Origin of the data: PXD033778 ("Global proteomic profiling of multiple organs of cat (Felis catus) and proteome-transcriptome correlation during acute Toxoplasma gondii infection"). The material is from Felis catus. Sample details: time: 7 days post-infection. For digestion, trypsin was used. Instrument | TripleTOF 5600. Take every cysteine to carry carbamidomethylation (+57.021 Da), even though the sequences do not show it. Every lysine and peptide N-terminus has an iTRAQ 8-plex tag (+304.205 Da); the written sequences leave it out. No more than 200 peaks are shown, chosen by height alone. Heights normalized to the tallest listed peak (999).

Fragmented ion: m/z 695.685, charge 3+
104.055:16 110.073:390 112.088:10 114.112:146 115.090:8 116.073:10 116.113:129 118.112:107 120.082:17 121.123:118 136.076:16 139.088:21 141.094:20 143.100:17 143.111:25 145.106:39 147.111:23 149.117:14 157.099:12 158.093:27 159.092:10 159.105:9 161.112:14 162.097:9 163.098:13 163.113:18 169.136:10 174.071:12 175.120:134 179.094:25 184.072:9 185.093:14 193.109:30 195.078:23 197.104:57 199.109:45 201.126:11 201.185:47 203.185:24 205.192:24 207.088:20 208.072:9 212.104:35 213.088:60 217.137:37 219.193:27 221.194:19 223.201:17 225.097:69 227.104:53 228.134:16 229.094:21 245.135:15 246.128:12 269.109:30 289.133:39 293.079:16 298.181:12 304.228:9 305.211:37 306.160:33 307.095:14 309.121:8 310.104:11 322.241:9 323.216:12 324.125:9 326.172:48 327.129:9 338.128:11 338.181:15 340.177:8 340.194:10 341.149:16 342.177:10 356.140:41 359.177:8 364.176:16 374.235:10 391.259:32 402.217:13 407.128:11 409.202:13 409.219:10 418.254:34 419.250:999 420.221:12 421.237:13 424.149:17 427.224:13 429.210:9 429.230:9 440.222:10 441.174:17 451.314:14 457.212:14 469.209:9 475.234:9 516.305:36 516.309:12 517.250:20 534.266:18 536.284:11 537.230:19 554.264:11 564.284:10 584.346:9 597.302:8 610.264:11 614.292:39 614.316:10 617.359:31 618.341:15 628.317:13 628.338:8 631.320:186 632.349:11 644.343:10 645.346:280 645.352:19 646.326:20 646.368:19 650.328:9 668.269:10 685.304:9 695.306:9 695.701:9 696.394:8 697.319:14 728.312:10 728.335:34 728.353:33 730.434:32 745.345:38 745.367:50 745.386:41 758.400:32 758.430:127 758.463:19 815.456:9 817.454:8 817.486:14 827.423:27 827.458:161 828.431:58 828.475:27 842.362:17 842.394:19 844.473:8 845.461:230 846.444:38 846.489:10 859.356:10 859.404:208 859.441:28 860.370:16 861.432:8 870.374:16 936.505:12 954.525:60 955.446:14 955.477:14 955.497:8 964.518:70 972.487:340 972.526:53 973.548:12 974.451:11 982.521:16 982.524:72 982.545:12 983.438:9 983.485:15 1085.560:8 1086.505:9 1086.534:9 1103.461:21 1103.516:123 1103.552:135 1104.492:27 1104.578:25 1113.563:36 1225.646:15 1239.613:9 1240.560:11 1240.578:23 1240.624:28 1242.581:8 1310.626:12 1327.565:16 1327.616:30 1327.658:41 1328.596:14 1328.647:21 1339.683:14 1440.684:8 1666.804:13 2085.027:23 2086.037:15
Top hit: NPEISHMLNNPDIMR
Confidence: firm, 99%
Matched intensity: 62%; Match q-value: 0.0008; From protein: Ubiquitin-like domain-containing protein (UBQLN1, A0ABI7WJ91); Location: 222-236; Neutral mass: 2084.033 Da; Stretches of unproven order: none
Ions assigned: 104.055 = imm M, 110.073 = imm H, 114.112 = reporter, 116.113 = reporter, 118.112 = reporter, 121.123 = reporter, 158.093 = y1-NH3, 175.120 = y1, 197.104 = internal SH-CO, 207.088 = internal SH-H2O, 213.088 = internal PD, 225.097 = internal SH, 228.134 = internal LN, 229.094 = internal NN, 289.133 = y2-NH3, 305.211 = whole tag, 306.160 = y2, 327.129 = internal NPD, 338.181 = internal ISH, 342.177 = internal LNN, 364.176 = y6-H2O++, 391.259 = a1, 402.217 = y3-NH3, 419.250 = b1, 516.305 = b2, 517.250 = y4-NH3, 534.266 = y4, 614.292 = y5-NH3, 617.359 = a3, 628.317 = b3-NH3, 631.320 = y5, 645.352 = b3, 728.335 = y6-NH3, 730.434 = a4, 745.367 = y6, 758.430 = b4, 827.458 = b5-H2O, 828.431 = b5-NH3, 842.394 = y7-NH3, 845.461 = b5, 859.404 = y7, 954.525 = a6, 955.446 = y8-NH3, 964.518 = b6-H2O, 972.487 = y8, 982.524 = b6, 1085.560 = a7, 1086.505 = y9-NH3, 1103.516 = y9, 1113.563 = b7, 1240.578 = y10, 1327.616 = y11, 1440.684 = y12, 1666.804 = b12, 2085.027 = parent, 2086.037 = parent 13C